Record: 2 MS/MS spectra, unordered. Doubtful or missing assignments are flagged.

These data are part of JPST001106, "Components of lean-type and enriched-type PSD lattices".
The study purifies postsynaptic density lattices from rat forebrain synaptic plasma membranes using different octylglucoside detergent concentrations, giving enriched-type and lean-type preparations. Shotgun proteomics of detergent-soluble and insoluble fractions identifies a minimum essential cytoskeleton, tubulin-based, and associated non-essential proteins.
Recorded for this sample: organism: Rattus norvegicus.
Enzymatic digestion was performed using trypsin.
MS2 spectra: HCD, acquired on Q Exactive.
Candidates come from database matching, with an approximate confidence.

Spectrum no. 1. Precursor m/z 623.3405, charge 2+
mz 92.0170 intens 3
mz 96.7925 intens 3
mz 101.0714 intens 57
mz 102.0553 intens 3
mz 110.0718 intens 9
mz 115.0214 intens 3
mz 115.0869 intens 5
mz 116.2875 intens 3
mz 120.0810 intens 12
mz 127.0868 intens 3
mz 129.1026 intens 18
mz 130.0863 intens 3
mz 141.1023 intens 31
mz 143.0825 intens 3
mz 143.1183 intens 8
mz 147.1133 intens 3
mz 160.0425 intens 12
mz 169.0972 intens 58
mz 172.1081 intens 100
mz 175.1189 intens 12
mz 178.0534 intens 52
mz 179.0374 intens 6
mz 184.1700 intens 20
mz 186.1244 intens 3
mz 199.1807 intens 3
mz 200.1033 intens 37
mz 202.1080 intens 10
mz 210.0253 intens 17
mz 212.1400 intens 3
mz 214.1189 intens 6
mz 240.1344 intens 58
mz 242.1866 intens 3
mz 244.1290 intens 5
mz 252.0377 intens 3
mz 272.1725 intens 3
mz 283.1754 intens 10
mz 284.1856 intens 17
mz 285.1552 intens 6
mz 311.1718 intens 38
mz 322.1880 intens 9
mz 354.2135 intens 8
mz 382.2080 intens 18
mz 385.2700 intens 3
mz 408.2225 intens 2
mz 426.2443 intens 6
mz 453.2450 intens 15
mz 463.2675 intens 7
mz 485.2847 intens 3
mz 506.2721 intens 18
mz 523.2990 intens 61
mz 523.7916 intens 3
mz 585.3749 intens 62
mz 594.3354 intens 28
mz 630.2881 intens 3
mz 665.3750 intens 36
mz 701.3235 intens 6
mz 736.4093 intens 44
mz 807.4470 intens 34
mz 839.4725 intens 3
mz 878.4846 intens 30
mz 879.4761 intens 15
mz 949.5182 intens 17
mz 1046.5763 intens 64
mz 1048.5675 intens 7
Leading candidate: [+57.0215]-AAPAAAAAAPPGPR
Match probability: 0.70
Peaks accounted for:
101.07	a1
115.09	int(AA-CO)
141.10	int(AP-CO)
143.08	int(AA)
169.10	int(AP)
172.11	a2
175.12	y1
200.10	b2
214.12	int(AAA)
240.13	int(APA)
272.17	y2
285.16	int(AAAA)
311.17	int(APAA)
382.21	int(PAAAA)
426.24	y4
453.25	int(PAAAAA)
506.27	y5-NH3
523.30	y5
523.79	y12^2
594.34	y6
665.38	y7
736.41	y8
807.45	y9
878.48	y10
949.52	y11
1046.58	y12

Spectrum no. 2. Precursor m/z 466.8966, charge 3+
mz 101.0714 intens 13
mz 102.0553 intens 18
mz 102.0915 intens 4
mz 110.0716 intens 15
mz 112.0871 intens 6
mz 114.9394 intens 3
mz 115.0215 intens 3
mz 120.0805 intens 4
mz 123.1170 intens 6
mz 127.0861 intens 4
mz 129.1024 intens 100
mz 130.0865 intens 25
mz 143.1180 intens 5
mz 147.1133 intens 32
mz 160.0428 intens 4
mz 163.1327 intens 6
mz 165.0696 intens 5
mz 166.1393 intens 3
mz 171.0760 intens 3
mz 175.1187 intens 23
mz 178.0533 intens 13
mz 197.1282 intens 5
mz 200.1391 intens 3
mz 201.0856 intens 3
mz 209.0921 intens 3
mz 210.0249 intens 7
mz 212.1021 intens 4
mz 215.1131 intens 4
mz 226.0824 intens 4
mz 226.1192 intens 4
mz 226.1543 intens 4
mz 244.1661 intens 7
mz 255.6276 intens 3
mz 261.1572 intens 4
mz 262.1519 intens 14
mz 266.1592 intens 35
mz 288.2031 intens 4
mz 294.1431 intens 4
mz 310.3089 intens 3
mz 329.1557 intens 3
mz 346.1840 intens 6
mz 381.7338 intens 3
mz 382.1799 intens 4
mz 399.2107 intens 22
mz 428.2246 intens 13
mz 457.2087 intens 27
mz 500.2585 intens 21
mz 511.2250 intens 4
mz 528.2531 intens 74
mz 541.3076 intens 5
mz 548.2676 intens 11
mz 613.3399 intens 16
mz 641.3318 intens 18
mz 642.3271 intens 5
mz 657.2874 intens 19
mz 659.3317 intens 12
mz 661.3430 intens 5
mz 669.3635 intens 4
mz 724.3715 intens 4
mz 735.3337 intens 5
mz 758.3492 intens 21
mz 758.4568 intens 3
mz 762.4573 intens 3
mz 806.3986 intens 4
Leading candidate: [+57.0215]-RDQALTEEHSR
Match probability: 0.70
Peaks accounted for:
101.07	Q immonium
102.06	E immonium
110.07	H immonium
112.09	R-NH3 immonium
175.12	y1
255.63	b4-H2O^2
262.15	y2
329.16	b2
382.18	y3-NH3
399.21	y3
457.21	b3
500.26	a4
511.23	b4-NH3
528.25	b4
613.34	a5
641.33	b5
657.29	y5
724.37	b6-H2O
758.35	y6